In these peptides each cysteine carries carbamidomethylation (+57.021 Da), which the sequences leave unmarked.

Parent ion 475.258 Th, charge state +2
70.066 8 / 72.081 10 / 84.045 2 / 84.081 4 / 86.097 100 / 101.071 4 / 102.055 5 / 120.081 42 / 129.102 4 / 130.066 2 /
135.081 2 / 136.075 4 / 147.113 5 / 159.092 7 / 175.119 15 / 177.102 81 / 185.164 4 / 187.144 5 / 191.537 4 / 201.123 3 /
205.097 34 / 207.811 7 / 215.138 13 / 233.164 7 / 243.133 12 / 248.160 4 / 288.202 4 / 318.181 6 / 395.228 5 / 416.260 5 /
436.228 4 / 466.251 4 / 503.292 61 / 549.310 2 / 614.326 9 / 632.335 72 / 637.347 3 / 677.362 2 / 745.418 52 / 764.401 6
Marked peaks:
* 86.097 = imm(L/I)
* 177.102 = a2
* 632.335 = y5
* 503.292 = y4
* 745.418 = y6
* 120.081 = imm(F)
* 205.097 = b2
* 175.119 = y1
* 215.138 = int(LE-CO)
* 243.133 = int(LE)
* 614.326 = y5-H2O
* 318.181 = b3
* 416.260 = y3
* 102.055 = imm(E)
* 288.202 = y2
* 101.071 = imm(Q)
* 466.251 = parent-H2O++
* 84.045 = imm(E-H2O)
Ranking: {"GFLESQLR": 0.99}
Matched intensity: 83% | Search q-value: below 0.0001 | From protein: Cell wall synthesis protein Wag31 (RAM_15050, A0A9R0NVQ0) | Species: Amycolatopsis mediterranei | Observed mass: 948.501 Da | Residues whose order the peaks leave open: G1-F2

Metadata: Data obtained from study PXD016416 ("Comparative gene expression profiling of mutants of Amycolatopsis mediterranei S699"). The specimen is from Amycolatopsis mediterranei S699. Proteome profiling compares wild type Amycolatopsis mediterranei S699 with the mutant DCO#34, which produces 24-desmethylrifamycin B, at 42 h and 96 h of growth to study how rifamycin and its analog are made. A strain that does not produce the analog serves as negative control. Sample conditions: material: cells. Cleaved with trypsin. Instrument = Q Exactive.